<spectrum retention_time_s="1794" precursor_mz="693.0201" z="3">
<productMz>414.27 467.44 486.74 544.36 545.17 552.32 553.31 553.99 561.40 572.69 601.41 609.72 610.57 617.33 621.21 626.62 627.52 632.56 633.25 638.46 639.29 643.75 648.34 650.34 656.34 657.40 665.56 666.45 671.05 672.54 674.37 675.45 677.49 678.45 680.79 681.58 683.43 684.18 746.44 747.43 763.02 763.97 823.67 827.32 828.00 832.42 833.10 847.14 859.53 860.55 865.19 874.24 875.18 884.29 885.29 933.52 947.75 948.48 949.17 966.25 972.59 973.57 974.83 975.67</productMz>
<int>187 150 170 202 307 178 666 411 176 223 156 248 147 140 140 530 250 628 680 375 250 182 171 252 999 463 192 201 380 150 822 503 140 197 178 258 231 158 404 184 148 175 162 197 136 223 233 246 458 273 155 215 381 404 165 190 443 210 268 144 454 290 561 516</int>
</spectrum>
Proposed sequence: KGIDFKEDGN[+0.9840]ILGHKLEY - 0.98
Modifications: deamidation on N10
Formula: C94H145N23O30
Calculated monoisotopic mass: 2076.0528 Da
Precursor mass error: -6.9 ppm
Explained intensity: 28%
Bonds covered: 10 of 17
Protein: Green fluorescent protein (GFP, P42212)
Protein positions: 126-143
Protein's organism: Aequorea victoria
Measured neutral mass: 2076.038 Da
Order not shown by the fragments: G2-D4, K6-D8, G9-N10, G13-H14, K15-L16
What each peak is:
- 414.27: b4
- 467.44: b8++
- 552.32: y4
- 553.31: b10++
- 561.40: b5
- 666.45: b12++
- 746.44: y6
- 747.43: y6 M+1
- 832.42: y14++
- 859.53: y7
- 860.55: y7 M+1
- 884.29: b16++
- 933.52: b8
- 948.48: b17++
- 972.59: y8
- 973.57: y8 M+1
- 974.83: y17++

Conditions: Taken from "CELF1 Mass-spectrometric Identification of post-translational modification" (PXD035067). The specimen is from Homo sapiens. GFP-trap immunoprecipitation of GFP-CELF1, SDS-PAGE gel excision (50-120 kDa), trypsin or chymotrypsin digestion; nano-LC C18 45 min gradient, Orbitrap Fusion Lumos DDA top 30, CID ion trap MS/MS; Mascot search with phospho and GlyGly modifications. Experimental condition: strain: MCF-10A; material: cells, GFP-CELF1 immunoprecipitate gel band; genotype: overexpression of GFP-tagged wild-type CELF1; extract: chymotrypsin digest. enzyme=chymotrypsin. MS instrument: Orbitrap Fusion Lumos | fragmentation: CID. Low-resolution MS/MS; allow 0.5 m/z on fragment masses.